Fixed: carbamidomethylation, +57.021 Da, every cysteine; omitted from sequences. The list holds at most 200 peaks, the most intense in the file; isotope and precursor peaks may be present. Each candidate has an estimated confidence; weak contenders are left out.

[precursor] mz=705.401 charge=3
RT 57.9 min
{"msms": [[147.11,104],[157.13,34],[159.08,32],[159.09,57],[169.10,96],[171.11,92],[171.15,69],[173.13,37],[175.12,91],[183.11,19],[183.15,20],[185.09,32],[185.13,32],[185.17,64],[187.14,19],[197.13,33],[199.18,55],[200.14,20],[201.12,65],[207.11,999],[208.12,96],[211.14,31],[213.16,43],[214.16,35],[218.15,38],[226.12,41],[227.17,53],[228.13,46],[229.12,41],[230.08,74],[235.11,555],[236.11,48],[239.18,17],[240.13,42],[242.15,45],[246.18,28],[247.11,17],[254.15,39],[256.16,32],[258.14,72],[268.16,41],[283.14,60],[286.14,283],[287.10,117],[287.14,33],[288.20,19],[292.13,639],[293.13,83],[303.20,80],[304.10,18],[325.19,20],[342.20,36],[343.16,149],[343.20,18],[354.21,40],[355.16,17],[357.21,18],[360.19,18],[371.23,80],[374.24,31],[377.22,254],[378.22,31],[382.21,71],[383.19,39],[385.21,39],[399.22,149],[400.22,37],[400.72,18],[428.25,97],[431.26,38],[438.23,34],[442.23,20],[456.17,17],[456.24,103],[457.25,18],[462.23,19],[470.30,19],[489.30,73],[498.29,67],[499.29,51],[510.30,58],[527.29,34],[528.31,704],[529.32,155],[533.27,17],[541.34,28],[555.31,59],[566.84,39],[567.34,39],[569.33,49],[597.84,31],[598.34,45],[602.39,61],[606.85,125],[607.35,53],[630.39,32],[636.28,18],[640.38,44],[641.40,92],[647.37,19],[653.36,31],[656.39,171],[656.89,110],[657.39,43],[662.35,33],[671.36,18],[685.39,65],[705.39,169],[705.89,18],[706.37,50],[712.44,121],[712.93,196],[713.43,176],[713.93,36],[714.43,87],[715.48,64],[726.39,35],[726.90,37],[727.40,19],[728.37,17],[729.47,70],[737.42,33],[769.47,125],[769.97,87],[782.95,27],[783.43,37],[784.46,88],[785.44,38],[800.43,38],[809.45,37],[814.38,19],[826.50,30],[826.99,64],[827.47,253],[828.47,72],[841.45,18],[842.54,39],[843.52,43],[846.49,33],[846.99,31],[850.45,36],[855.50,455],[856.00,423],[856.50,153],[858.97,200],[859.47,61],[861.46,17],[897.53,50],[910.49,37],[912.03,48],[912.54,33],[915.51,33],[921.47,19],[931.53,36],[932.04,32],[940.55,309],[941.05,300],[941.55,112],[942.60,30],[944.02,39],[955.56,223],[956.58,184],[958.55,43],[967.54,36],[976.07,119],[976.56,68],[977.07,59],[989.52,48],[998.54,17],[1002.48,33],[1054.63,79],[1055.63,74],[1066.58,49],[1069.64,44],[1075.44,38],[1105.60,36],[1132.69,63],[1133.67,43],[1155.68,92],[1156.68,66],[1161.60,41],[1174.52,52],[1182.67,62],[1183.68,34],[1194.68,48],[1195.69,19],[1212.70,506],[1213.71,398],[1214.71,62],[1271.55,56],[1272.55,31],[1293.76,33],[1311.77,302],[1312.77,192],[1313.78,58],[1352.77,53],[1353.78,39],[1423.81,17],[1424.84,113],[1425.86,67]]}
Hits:
  YAGIGDIIVGTVKDALPGAGVK 99%
PTMs: none
Formula: C96H160N24O29
Monoisotopic mass: 2113.1783 Da
Explained intensity: 71%
Protein: Large ribosomal subunit protein uL14 (rplN, Q0RRR1)
Residues: 32-53
Taxon: Frankia alni
Neutral mass: 2113.181 Da
Stretches of unproven order: none
Peak annotations: {"147.11": "y1", "246.18": "y2", "303.20": "y3", "374.24": "y4", "431.26": "y5", "528.31": "y6", "641.40": "y7", "712.44": "y8", "827.47": "y9", "955.56": "y10", "1054.63": "y11", "1155.68": "y12", "1212.70": "y13", "606.85": "y13 2+", "1311.77": "y14", "656.39": "y14 2+", "1424.84": "y15", "712.93": "y15 2+", "769.47": "y16 2+", "826.99": "y17 2+", "855.50": "y18 2+", "912.03": "y19 2+", "940.55": "y20 2+", "976.07": "y21 2+", "235.11": "b2", "292.13": "b3", "462.23": "b5", "357.21": "y4-NH3", "809.45": "y9-H2O", "569.33": "y12-H2O 2+", "1194.68": "y13-H2O", "597.84": "y13-H2O 2+", "598.34": "y13-NH3 2+", "1293.76": "y14-H2O", "647.37": "y14-H2O 2+", "846.49": "y18-H2O 2+", "931.53": "y20-H2O 2+", "967.54": "y21-NH3 2+", "785.44": "b16-NH3 2+", "207.11": "a2", "157.13": "int. AL-CO", "159.08": "int. GT", "171.11": "int. GI", "173.13": "int. TV-CO", "183.11": "int. TV-H2O", "183.15": "int. LP-CO", "185.13": "int. AL", "185.17": "int. IV-CO", "199.18": "int. II-CO", "201.12": "int. TV", "211.14": "int. LP", "213.16": "int. IV", "226.12": "int. PGA", "227.17": "int. II", "228.13": "int. GIG", "229.12": "int. DI", "240.13": "int. VGT-H2O", "242.15": "int. AGI", "258.14": "int. VGT", "268.16": "int. LPG", "283.14": "int. PGAG", "286.14": "int. IGD", "342.20": "int. DII", "343.16": "int. GIGD", "343.20": "int. VKD", "371.23": "int. IVGT", "382.21": "int. PGAGV", "399.22": "int. IGDI", "428.25": "int. KDAL", "208.12": "a2 isotope", "236.11": "b2 isotope", "287.14": "int. IGD isotope", "293.13": "b3 isotope", "529.32": "y6 isotope", "607.35": "y13 2+ isotope", "656.89": "y14 2+ isotope", "657.39": "y14 2+ 2nd isotope", "713.43": "y15 2+ isotope", "713.93": "y15 2+ 2nd isotope", "769.97": "y16 2+ isotope", "828.47": "y9 isotope", "846.99": "y18-H2O 2+ isotope", "856.00": "y18 2+ isotope", "856.50": "y18 2+ 2nd isotope", "932.04": "y20-H2O 2+ isotope", "941.05": "y20 2+ isotope", "941.55": "y20 2+ 2nd isotope", "976.56": "y21 2+ isotope", "1055.63": "y11 isotope", "1156.68": "y12 isotope", "1195.69": "y13-H2O isotope", "1213.71": "y13 isotope", "1214.71": "y13 2nd isotope", "1312.77": "y14 isotope", "1313.78": "y14 2nd isotope"}
Apparently also in the isolation window: DNGIGMSRDEVVQLIGTIAK/3 at m/z 706.04, with y2 218.15, b2 230.08, b3 287.10, y5 489.30, y6 602.39, y7 715.48, y9 942.60, b11 1174.52

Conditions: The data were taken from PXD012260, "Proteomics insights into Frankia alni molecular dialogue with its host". Organism of origin: Frankia alni ACN14a. Sample conditions: strain: ACN14a. Protease for the digest: trypsin. The spectra were recorded on Q Exactive.